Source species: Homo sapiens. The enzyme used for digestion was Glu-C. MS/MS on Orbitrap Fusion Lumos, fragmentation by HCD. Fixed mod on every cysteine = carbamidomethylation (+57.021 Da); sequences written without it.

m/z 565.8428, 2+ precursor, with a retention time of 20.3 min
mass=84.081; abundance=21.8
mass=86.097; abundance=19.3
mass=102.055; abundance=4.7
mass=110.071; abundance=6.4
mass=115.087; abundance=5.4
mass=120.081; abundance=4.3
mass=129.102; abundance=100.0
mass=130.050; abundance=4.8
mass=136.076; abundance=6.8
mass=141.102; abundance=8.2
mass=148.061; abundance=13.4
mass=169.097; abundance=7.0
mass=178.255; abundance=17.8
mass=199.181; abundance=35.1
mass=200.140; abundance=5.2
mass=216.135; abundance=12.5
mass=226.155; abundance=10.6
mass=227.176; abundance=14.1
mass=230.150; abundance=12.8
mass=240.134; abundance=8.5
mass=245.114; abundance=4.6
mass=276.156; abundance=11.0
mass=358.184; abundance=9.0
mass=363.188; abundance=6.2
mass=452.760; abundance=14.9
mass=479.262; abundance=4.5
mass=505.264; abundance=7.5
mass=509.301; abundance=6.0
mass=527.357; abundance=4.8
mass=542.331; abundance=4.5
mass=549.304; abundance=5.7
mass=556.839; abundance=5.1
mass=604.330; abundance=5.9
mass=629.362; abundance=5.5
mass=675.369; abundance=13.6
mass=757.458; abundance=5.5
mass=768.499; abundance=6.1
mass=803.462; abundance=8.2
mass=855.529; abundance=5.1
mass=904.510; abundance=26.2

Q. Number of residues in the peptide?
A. 11 residues in total.

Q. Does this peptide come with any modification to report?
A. No, there is none to report.

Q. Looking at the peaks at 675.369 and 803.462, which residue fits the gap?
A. The observed gap, 128.093, agrees with the residue mass of lysine (K), 128.095.

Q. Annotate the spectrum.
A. 199.18: a2, 904.51: y9, 84.08: Imm-K-NH3, 86.10: Imm-L/I, 452.76: y9^2+, 227.18: b2, 675.37: y7, 148.06: y1, 230.15: int TK, 216.14: int SK, 276.16: y2, 803.46: y8, 505.26: y5, 363.19: y3, 768.50: b8, 509.30: y10^2+, 604.33: y6, 200.14: int KA, 855.53: b9, 556.84: p-H2O^2+, 130.05: y1-H2O, 527.36: b5, 102.06: Imm-E

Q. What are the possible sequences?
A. LITKAVAASKE - 0.99

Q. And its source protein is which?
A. Histone H1.4 (H1-4, P10412), residues 43 to 53; the same sequence is also encoded elsewhere (other genes: 3).

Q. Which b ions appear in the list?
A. b2, b5, b8 and b9.

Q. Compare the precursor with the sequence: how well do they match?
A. The computed m/z is 565.8426; the error is therefore +0.3 ppm.